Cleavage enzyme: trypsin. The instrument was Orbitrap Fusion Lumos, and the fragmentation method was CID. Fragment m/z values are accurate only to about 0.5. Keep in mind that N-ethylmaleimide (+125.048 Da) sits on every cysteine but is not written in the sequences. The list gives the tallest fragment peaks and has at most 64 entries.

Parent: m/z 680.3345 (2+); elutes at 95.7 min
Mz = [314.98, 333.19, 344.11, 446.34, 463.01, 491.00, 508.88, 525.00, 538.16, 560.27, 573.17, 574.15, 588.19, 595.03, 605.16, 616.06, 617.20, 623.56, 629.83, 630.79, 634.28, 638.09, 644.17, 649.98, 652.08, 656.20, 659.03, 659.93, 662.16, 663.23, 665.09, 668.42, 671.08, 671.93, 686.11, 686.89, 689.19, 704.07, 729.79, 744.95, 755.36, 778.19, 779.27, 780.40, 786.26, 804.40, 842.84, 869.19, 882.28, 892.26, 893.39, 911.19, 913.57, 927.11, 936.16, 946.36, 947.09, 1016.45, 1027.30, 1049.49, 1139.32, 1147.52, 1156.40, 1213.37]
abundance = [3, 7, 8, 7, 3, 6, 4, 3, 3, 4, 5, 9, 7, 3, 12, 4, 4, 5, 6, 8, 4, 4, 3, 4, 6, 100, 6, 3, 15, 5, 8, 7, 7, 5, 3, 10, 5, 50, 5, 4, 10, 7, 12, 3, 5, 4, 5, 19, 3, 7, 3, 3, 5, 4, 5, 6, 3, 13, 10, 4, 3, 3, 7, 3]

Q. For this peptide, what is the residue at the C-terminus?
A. Lysine, symbol K.

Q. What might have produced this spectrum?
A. CDFNVPLIEGK
Estimated confidence: firm, 99%
Close rivals: nothing close

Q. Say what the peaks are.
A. 314.98: y3-H2O+; 333.19: y3+; 344.11: b2+; 463.01: a3+; 491.00: b3+; 588.19: b4-NH3+; 605.16: b4+; 656.20: y6+; 686.11: b5-H2O+; 704.07: b5+; 755.36: y7+; 869.19: y8+; 1016.45: y9+; 1027.30: b8+; 1139.32: b9-NH3+; 1156.40: b9+; 1213.37: b10+

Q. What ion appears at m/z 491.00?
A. m/z: 491.00 | Ion: b3+ | Description: the first 3 residues (CDF), charge 1+

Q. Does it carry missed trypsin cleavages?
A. Missed sites: 0.